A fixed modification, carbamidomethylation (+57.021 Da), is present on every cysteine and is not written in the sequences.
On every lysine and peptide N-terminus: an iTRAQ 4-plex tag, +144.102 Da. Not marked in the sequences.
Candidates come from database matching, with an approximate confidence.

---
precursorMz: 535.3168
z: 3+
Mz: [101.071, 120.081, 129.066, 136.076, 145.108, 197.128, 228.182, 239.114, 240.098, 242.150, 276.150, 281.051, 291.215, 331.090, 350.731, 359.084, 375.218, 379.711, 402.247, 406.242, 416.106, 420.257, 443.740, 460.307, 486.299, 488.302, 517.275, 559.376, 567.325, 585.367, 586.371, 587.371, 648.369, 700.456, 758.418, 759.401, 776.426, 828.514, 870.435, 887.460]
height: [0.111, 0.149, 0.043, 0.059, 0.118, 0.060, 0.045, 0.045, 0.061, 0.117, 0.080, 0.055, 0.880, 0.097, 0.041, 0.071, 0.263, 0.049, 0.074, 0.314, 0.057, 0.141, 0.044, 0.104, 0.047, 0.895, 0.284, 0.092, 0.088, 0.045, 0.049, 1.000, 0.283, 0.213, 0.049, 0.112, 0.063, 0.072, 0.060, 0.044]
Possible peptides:
  MVLVLQQLEDK	secure, 99%
PTMs: only the fixed ones | Precursor mass error: +1.7 ppm | Bond coverage: 9 of 10 | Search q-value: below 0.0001 | Neutral mass: 1602.929 Da | Stretches of unproven order: L8-E9
Identified fragments:
mz,ion
291.215,y1
406.242,y2
648.369,y4
776.426,y5
276.150,b1
375.218,b2
488.302,b3
587.371,b4
700.456,b5
828.514,b6
517.275,y3-H2O
758.418,y5-H2O
759.401,y5-NH3
379.711,y5-H2O++
887.460,y6-NH3
443.740,y6-H2O++
460.307,a3
559.376,a4
242.150,int. LQ
101.071,imm Q
145.108,whole tag

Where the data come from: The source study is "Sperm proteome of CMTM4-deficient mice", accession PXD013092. The biological material was derived from Mus musculus. Digestion: trypsin. Measurements were performed with Q Exactive as the instrument.